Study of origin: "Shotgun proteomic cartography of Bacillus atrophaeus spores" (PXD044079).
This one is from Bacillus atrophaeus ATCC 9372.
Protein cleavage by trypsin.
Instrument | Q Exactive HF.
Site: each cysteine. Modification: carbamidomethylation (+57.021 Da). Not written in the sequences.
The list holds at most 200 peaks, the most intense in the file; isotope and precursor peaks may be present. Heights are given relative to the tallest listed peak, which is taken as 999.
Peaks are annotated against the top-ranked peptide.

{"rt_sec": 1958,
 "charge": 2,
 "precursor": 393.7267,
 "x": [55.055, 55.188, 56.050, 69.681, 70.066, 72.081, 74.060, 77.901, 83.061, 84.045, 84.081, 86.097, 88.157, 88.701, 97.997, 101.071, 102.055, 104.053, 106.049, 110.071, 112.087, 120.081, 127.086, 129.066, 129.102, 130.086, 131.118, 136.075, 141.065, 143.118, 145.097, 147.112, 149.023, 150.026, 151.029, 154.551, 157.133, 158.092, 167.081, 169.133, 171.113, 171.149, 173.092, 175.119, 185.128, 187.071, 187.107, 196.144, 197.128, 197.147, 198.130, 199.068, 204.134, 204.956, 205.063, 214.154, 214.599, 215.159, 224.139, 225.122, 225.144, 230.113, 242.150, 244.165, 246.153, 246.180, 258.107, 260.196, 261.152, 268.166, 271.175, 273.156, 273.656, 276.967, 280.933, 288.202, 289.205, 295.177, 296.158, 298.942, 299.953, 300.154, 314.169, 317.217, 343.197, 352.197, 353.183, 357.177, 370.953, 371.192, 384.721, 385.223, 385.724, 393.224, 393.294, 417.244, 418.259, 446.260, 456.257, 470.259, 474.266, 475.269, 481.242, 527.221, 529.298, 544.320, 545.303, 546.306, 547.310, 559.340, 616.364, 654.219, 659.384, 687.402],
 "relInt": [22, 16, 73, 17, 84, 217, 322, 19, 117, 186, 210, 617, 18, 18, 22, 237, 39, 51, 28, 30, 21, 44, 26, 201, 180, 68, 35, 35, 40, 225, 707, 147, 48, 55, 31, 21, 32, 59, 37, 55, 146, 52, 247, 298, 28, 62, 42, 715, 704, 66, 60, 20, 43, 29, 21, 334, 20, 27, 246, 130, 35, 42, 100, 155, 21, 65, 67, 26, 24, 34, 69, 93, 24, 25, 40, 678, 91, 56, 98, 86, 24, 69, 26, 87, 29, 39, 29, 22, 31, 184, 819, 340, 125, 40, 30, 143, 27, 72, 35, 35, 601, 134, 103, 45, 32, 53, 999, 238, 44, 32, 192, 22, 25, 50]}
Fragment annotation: 175.12 [y1+ +R], 288.20 [y2+ +I], 417.24 [y3+ +E], 474.27 [y4+ +G], 545.30 [y5+ +A], 273.16 [y5++], 242.15 [b2+ +QL], 158.09 [y1-NH3+], 271.18 [y2-NH3+], 456.26 [y4-H2O+], 224.14 [b2-H2O+], 225.12 [b2-NH3+], 295.18 [b3-H2O+], 296.16 [b3-NH3+], 352.20 [b4-H2O+], 353.18 [b4-NH3+], 481.24 [b5-H2O+], 101.07 [a1+], 214.15 [a2+], 384.72 [p-H2O++], 129.07 [internal AG], 157.13 [internal LA-CO], 185.13 [internal LA], 187.07 [internal GE], 258.11 [internal AGE], 300.15 [internal GEI], 371.19 [internal LAGE], 84.05 [imm E-H2O], 86.10 [imm L/I], 102.06 [imm E], 112.09 [imm R-NH3], 215.16 [a2+ isotope], 225.14 [b2-H2O+ isotope], 273.66 [y5++ isotope], 289.21 [y2+ isotope], 385.22 [p-H2O++ isotope], 385.72 [p-H2O++ 2nd isotope], 475.27 [y4+ isotope], 546.31 [y5+ isotope], 547.31 [y5+ 2nd isotope]
Ranking:
- QLAGEIR (0.99)
PTMs: none; Elemental formula: C33H59N11O11; Error: -0.9 ppm; Matched intensity: 54%; Backbone bonds with an ion: 5 of 6; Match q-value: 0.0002; From protein: ATP synthase subunit delta (atpH, A0ABN3ZEQ1)